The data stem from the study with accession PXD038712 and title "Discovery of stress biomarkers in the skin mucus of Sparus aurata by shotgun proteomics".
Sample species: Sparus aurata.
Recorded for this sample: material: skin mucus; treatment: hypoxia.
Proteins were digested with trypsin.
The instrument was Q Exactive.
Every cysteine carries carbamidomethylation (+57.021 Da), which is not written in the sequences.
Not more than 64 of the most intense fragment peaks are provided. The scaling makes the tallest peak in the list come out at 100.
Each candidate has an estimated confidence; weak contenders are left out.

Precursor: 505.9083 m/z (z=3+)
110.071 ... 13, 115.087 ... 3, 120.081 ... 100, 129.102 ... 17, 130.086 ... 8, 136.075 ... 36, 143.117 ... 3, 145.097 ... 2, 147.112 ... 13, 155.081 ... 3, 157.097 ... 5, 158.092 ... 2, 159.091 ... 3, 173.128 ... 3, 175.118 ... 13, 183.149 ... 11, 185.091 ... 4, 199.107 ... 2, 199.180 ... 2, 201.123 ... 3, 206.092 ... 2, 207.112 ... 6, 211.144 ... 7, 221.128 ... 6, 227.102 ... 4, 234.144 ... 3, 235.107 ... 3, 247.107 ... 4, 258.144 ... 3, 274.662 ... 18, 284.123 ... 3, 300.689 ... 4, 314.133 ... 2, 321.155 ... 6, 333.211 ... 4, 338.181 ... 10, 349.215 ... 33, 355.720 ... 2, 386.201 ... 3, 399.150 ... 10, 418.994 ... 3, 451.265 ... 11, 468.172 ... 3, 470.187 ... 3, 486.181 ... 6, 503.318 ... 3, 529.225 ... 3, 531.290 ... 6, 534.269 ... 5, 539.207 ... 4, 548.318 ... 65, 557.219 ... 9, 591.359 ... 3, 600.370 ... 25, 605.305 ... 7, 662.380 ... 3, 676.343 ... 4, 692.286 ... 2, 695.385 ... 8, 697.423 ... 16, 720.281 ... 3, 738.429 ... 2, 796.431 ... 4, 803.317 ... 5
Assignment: SPEGDAYTFPIYR
Est. probability: 0.99
Calculated monoisotopic mass: 1514.7042 Da | Error: -0.7 ppm | Cleavages seen: 10 of 12 | Precursor neutral mass: 1514.703 Da
Assignments: [(120.081, "imm F"), (548.318, "y4"), (136.075, "imm Y"), (274.662, "y4^2"), (175.118, "y1"), (451.265, "y3"), (183.149, "internal PI-CO"), (399.150, "internal PEGD"), (338.181, "y2"), (557.219, "b6"), (695.385, "y5"), (211.144, "internal PI"), (321.155, "y2-NH3"), (207.112, "internal AY-CO"), (531.290, "y4-NH3"), (486.181, "b5"), (803.317, "b8-H2O"), (157.097, "a2"), (796.431, "y6"), (185.091, "b2"), (227.102, "internal PE"), (539.207, "b6-H2O"), (720.281, "b7"), (284.123, "internal PEG"), (235.107, "internal AY"), (468.172, "b5-H2O"), (529.225, "a6"), (470.187, "internal PEGDA"), (199.107, "internal PE-CO"), (314.133, "b3"), (692.286, "a7"), (158.092, "y1-NH3")]
Likely interfering peptide: ILHGLGFTAAMQQK, charge 3, m/z 505.61; its peaks: y1 147.112, y4 534.269, b6 591.359, y5 605.305, y6 676.343, b7 738.429